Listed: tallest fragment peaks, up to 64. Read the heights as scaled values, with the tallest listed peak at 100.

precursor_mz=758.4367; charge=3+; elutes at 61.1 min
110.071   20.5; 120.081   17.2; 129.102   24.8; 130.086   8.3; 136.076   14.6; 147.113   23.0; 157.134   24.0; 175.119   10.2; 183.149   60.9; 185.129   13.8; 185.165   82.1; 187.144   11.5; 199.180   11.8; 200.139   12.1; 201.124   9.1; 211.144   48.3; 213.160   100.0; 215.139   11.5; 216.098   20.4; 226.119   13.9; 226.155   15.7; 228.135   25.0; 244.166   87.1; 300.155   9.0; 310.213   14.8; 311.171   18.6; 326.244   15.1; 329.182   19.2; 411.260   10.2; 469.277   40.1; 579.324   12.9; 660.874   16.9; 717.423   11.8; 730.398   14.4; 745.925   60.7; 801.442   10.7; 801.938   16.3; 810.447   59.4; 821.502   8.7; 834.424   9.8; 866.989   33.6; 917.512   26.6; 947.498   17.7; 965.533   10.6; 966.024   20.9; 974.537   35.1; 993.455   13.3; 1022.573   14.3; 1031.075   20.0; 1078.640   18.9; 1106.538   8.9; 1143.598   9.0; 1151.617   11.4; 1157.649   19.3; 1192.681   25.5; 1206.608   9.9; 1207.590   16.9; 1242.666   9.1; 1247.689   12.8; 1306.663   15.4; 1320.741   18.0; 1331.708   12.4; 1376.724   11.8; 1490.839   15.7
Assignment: VLINTLEGLQNGTVRPVPQPK - 99%
Modifications: none; Formula: C101H173N29O30; Precursor mass error: -0.9 ppm; Intensity explained: 67%; From protein: Methionyl-tRNA formyltransferase (fmt, A0A857DIV6); Protein positions: 175-195; Organism: Dehalobacter restrictus; Residues whose order the peaks leave open: V1-L2, G8-L9, G12-V14, R15-V17, P18-Q19
Ions assigned: 147.113 is y1, 244.166 is y2, 469.277 is y4, 821.502 is y7, 1078.640 is y10, 1192.681 is y11, 1320.741 is y12, 660.874 is y12++, 1490.839 is y14, 745.925 is y14++, 810.447 is y15++, 866.989 is y16++, 917.512 is y17++, 974.537 is y18++, 1031.075 is y19++, 213.160 is b2, 326.244 is b3, 129.102 is y1-H2O, 130.086 is y1-NH3, 226.155 is y2-H2O, 801.442 is y15-H2O++, 801.938 is y15-NH3++, 965.533 is y18-H2O++, 966.024 is y18-NH3++, 1022.573 is y19-NH3++, 185.165 is a2, 187.144 is internal TL-CO, 200.139 is internal IN-CO, 201.124 is internal TV, 215.139 is internal TL, 216.098 is internal NT, 226.119 is internal PQ, 228.135 is internal IN, 300.155 is internal LEG, 311.171 is internal INT-H2O, 329.182 is internal INT

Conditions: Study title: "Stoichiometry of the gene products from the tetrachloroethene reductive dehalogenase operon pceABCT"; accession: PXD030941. Sample origin: Dehalobacter restrictus. Cell-free extracts and soluble and membrane fractions from cultures grown on H2 with tetrachloroethene were analysed by discovery shotgun proteomics. These runs guided peptide selection for a targeted, heavy-peptide quantification. Digestion of the proteins employed trypsin. The fragmentation method was HCD, and the measurements were made on Orbitrap Exploris 480.